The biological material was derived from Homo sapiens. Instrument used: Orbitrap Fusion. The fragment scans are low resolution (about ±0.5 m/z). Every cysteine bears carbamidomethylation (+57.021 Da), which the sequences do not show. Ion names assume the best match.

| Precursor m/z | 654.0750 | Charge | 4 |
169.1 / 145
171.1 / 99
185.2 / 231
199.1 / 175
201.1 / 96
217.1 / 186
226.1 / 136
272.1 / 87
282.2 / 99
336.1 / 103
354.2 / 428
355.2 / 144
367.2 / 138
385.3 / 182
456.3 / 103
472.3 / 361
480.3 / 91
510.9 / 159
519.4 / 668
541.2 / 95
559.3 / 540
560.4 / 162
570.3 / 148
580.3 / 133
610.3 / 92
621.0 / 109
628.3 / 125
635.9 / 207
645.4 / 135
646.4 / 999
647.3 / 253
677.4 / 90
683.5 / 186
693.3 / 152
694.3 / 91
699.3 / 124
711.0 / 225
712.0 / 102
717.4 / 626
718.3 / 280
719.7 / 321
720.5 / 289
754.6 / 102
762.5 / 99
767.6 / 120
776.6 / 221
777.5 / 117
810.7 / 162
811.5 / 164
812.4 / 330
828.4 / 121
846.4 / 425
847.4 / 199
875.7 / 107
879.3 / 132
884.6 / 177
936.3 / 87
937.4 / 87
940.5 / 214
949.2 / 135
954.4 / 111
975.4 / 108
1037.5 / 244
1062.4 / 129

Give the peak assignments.
y1 +R(+10) at 185.2 | y3 +SI at 385.3 | y4 +S at 472.3 | y5 +S at 559.3 | y6 +S at 646.4 | y7 +A at 717.4 | y8 +E at 846.4 | y9 +E at 975.4 | y10 +S at 1062.4 | b2 +TD at 217.1 | b3 +H at 354.2 | b4++ +P at 226.1 | b5 +E at 580.3 | b6 +I at 693.3 | b8 +GE at 879.3 | b9 +G at 936.3 | b12++ +K(+8)PT at 635.9 | b14++ +PA at 719.7 | b15++ +L at 776.6 | b17++ +SE at 884.6 | b18++ +E at 949.2 | y8-H2O at 828.4 | b2-H2O at 199.1 | b3-H2O at 336.1 | b14-H2O++ at 711.0 | b3 isotope at 355.2 | y5 isotope at 560.4 | y6 isotope at 647.3 | y7 isotope at 718.3 | y8 isotope at 847.4

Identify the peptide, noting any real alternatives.
TDHPEIGEGK(+8)PTPALSEEASSSSIR(+10) (very high)

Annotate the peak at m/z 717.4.
m/z 717.4 is identified as y7, representing the last 7 residues (ASSSSIR), charge 1+.